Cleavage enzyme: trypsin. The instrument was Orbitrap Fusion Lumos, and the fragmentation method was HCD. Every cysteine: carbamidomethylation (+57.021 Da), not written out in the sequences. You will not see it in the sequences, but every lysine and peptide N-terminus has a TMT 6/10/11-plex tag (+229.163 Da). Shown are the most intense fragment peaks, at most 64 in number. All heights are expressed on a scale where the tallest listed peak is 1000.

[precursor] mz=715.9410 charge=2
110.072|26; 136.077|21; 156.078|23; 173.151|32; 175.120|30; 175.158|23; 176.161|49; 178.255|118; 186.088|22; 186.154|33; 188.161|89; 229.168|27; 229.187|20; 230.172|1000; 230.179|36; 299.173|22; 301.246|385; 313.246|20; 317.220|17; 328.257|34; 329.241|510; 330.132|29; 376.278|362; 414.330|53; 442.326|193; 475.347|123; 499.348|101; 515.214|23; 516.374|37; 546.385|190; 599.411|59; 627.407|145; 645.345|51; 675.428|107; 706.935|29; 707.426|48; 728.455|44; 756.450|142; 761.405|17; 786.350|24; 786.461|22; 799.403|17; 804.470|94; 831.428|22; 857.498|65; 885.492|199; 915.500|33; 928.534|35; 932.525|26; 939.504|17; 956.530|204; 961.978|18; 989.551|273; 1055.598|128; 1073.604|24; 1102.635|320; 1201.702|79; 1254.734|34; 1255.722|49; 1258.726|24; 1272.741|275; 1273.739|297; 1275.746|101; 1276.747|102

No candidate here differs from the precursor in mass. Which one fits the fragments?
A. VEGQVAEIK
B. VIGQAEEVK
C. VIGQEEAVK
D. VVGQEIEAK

Candidate C. Matched ions (b and y): 4 for A, 12 for B, 16 for C and 4 for D.

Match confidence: 0.99
Ions assigned: 230.172 -> whole tag | 329.241 -> b1 | 301.246 -> a1 | 376.278 -> y1 | 1102.635 -> y8 | 989.551 -> y7 | 956.530 -> b7 | 885.492 -> b6 | 442.326 -> b2 | 546.385 -> y3 | 627.407 -> b4 | 756.450 -> b5 | 1055.598 -> b8 | 475.347 -> y2 | 675.428 -> y4 | 499.348 -> b3 | 804.470 -> y5 | 857.498 -> a6 | 599.411 -> a4 | 414.330 -> a2 | 707.426 -> prec-NH3++ | 728.455 -> a5 | 928.534 -> a7 | 915.500 -> y6-NH3 | 706.935 -> prec-H2O++ | 330.132 -> int EEA | 932.525 -> y6 | 186.088 -> int GQ | 786.461 -> y5-H2O | 299.173 -> int IGQ | 939.504 -> b7-NH3